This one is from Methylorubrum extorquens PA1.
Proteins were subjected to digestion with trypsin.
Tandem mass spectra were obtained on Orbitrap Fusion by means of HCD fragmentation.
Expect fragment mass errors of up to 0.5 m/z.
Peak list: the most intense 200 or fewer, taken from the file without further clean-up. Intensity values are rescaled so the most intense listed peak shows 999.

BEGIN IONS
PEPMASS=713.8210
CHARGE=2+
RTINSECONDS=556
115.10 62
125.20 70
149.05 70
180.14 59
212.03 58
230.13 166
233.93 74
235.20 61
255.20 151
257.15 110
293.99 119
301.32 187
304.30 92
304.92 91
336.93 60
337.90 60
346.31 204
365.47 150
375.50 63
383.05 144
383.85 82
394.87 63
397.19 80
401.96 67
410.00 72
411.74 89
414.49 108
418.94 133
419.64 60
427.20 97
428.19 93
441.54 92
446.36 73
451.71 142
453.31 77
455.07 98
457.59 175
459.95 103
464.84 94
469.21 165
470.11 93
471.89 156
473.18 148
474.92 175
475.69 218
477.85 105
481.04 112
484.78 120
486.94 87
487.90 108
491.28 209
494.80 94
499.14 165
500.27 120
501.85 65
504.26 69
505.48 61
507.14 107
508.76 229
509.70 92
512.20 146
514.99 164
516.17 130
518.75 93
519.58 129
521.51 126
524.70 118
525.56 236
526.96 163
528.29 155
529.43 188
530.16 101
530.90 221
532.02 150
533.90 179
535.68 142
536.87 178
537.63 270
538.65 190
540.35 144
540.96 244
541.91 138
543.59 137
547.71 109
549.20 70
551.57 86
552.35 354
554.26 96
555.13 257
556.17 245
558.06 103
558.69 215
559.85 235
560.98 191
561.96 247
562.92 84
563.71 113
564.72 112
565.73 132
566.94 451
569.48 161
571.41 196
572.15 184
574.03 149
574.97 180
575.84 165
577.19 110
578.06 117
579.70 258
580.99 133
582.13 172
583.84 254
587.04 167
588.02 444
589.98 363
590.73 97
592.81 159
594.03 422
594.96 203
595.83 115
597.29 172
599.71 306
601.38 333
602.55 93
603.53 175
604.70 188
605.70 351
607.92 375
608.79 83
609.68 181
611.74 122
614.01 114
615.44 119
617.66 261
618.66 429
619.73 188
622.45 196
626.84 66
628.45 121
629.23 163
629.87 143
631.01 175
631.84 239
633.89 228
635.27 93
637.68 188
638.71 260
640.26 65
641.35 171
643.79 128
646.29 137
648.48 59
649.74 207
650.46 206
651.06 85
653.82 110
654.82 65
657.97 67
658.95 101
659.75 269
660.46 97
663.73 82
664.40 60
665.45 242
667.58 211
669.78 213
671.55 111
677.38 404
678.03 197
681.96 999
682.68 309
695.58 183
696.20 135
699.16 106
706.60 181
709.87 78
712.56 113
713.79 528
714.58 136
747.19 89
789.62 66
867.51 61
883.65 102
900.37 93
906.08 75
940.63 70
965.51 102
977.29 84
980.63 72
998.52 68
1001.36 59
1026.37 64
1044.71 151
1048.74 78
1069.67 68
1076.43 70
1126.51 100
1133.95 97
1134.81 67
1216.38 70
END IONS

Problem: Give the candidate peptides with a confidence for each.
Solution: AGTAGEM[Oxidation]QKGDAM[Oxidation]K - 0.90

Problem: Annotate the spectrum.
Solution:
m/z 665.45: y6
m/z 1126.51: y10
m/z 599.71: y11^2
m/z 230.13: b3
m/z 212.03: b3-18
m/z 469.21: b6-18

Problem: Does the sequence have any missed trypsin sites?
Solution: n = 1; after K9.